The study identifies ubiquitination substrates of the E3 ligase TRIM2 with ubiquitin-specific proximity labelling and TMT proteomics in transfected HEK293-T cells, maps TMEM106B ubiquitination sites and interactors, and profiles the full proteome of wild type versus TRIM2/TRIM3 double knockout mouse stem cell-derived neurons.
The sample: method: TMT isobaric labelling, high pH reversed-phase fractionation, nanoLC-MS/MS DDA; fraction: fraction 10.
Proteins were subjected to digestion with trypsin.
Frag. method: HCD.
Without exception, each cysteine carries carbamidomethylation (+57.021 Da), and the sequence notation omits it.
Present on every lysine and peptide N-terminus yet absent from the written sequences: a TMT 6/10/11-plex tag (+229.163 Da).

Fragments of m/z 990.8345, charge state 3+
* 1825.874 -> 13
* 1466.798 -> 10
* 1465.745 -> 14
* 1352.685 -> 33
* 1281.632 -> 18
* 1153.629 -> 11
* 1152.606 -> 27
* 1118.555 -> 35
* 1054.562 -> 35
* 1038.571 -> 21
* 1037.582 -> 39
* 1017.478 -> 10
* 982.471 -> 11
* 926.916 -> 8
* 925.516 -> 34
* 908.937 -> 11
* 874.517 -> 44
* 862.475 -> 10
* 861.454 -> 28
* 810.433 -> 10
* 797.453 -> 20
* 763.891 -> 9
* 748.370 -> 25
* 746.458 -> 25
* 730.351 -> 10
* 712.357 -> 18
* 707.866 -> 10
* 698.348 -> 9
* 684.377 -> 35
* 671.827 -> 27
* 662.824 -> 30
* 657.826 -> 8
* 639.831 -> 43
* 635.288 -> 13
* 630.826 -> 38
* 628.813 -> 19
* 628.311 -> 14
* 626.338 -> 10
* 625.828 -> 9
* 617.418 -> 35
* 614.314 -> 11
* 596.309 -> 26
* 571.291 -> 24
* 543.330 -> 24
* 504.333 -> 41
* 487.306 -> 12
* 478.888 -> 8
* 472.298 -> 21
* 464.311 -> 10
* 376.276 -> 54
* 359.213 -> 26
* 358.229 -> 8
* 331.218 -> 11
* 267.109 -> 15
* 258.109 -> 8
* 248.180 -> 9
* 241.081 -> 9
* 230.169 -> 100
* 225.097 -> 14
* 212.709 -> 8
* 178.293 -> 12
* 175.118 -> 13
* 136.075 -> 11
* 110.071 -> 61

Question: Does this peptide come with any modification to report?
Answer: Yes - oxidation on M1.

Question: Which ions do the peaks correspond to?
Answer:
- immonium H, 110.071
- immonium Y, 136.075
- internal HS, 225.097
- tag ion, 230.169
- internal QE, 258.109
- internal EH, 267.109
- y1, 376.276
- y2-NH3, 487.306
- y2, 504.333
- b3-CH4SO, 571.291
- y3, 617.418
- b8²⁺, 628.311
- b8²⁺ 13C, 628.813
- b3, 635.288
- b9-H2O²⁺, 662.824
- b9²⁺, 671.827
- b4-CH4SO, 684.377
- y4, 746.458
- b4, 748.370
- b5-CH4SO, 797.453
- b5, 861.454
- y6, 874.517
- b6-CH4SO, 925.516
- y7, 1037.582
- b7-CH4SO, 1054.562
- b7, 1118.555
- y8, 1152.606
- y10, 1352.685

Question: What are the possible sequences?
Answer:
1) M[Oxidation]EEILQEHSYIAEDYGAELQK [0.99]

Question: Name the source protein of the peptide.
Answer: Actin-related protein 5 (Actr5, Q80US4, Mus musculus), residues 242 to 262.